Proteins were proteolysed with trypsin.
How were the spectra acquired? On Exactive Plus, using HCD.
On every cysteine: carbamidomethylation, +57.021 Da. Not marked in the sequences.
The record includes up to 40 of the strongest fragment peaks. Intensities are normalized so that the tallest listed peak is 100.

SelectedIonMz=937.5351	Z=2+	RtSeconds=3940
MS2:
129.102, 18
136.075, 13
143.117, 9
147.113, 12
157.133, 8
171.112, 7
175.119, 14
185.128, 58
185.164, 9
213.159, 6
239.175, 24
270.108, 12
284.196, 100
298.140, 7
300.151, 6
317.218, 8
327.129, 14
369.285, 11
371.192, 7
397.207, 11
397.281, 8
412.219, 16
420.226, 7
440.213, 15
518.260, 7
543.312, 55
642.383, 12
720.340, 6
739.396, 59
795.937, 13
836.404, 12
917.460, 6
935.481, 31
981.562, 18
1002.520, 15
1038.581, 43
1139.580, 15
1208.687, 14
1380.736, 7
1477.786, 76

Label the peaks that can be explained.
- 147.113: y1+
- 317.218: y3+
- 543.312: y5+
- 642.383: y6+
- 981.562: y9+
- 1038.581: y10+
- 1208.687: y12+
- 1380.736: y14+
- 1477.786: y15+
- 739.396: y15++
- 795.937: y16++
- 185.128: b2+
- 284.196: b3+
- 397.281: b4+
- 129.102: y1-H2O+
- 157.133: a2+
- 369.285: a4+
- 143.117: internal AV-CO
- 171.112: internal AV
- 185.164: internal VL-CO
- 213.159: internal VL
- 270.108: internal PGD
- 298.140: internal PEA
- 327.129: internal PGDG
- 397.207: internal IGPE
- 440.213: internal PGDGI

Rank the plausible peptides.
1) IAVLPGDGIGPEIVPEAVK 0.99

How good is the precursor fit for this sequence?
The calculated value is m/z 937.5353, and the resulting error is -0.2 ppm.

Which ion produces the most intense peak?
m/z 284.196 is labelled b3+, which refers to the first 3 residues (IAV), charge 1+.